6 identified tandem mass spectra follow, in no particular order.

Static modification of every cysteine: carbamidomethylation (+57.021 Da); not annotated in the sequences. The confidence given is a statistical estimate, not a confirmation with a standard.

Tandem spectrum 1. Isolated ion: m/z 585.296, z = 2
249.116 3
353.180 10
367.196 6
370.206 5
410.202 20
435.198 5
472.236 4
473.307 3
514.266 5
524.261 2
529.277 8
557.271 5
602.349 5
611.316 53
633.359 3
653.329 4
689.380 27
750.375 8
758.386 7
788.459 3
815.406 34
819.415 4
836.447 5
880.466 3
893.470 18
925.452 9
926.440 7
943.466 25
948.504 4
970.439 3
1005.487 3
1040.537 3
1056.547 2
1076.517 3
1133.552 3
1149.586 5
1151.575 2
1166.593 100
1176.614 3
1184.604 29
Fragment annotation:
473.307	y(4)+
602.349	y(5)+
689.380	y(6)+
819.415	y(7)-NH3+
836.447	y(7)+
893.470	y(8)+
1040.537	y(9)+
Rank 1: EFGFSELNVK, high

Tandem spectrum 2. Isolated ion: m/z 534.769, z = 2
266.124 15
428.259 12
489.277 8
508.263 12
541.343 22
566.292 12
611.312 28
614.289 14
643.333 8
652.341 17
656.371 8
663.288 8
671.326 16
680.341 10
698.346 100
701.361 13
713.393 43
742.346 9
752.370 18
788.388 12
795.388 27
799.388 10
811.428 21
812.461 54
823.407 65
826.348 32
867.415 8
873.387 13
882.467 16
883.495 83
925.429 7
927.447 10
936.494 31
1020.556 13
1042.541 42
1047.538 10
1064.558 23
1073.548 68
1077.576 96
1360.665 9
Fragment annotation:
611.312	y(5)+
614.289	b(7)-H2O+
680.341	y(6)-H2O+
698.346	y(6)+
811.428	y(7)+
882.467	y(8)+
Rank 1: GEALSSSVYR, fairly high

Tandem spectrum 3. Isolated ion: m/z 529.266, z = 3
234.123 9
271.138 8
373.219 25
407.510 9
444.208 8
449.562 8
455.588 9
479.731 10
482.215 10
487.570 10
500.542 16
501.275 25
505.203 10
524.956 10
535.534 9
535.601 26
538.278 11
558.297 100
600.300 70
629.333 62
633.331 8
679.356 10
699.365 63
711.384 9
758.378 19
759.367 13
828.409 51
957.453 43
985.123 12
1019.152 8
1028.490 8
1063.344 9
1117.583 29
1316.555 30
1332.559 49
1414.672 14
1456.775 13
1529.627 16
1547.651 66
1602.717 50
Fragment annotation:
271.138	y(5)-NH3++
373.219	y(3)+
444.208	y(8)++
501.275	y(4)+
558.297	y(5)+
600.300	b(6)+
629.333	y(6)+
699.365	b(7)+
758.378	y(7)+
828.409	b(8)+
957.453	b(9)+
1028.490	b(10)+
Rank 1: KGPTTDVEEAGQTPR, high

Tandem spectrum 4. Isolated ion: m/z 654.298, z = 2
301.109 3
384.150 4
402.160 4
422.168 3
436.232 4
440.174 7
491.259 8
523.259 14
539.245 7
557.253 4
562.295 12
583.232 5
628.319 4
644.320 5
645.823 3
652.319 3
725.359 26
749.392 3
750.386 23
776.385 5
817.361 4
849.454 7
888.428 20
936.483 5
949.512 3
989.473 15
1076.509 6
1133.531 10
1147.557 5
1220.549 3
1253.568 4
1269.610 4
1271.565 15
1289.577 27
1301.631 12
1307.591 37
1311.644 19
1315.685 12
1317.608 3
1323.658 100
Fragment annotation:
301.109	b(4)-H2O+
402.160	b(5)-H2O+
491.259	y(4)+
562.295	y(5)+
583.232	b(6)+
725.359	y(6)+
888.428	y(7)+
989.473	y(8)+
1076.509	y(9)+
1133.531	y(10)+
1220.549	y(11)+
1307.591	p+
Rank 1: SSGSTYYASWAK, high

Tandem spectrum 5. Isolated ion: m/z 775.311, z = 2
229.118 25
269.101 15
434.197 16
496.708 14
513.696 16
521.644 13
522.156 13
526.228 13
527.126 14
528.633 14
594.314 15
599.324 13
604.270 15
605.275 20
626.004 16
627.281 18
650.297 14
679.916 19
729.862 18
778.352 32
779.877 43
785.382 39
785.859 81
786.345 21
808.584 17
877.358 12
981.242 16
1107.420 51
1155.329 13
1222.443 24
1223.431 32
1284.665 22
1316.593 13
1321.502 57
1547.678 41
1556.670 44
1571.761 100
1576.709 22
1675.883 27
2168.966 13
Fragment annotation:
229.118	b(2)+
877.358	y(7)+
1107.420	y(9)+
1222.443	y(10)+
1321.502	y(11)+
Rank 1: DIVDDDDDDDLER, fairly high

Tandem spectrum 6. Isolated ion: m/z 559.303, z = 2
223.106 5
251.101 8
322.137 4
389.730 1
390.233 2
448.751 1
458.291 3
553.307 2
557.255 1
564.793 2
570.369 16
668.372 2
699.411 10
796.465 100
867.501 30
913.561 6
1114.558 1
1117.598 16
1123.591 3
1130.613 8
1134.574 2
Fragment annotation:
223.106	a(2)+
251.101	b(2)+
322.137	b(3)+
389.730	y(7)-H2O++
553.307	internal PELGR
570.369	y(5)+
699.411	y(6)+
796.465	y(7)+
867.501	y(8)+
1117.598	p+
Rank 1: SYAPELGRPK, fairly high

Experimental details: Organism: Mus musculus. Digestion enzyme: trypsin. MS instrument: timsTOF Pro 2. Fragment m/z values are singly charged equivalents where a charge could be assigned, and as recorded otherwise.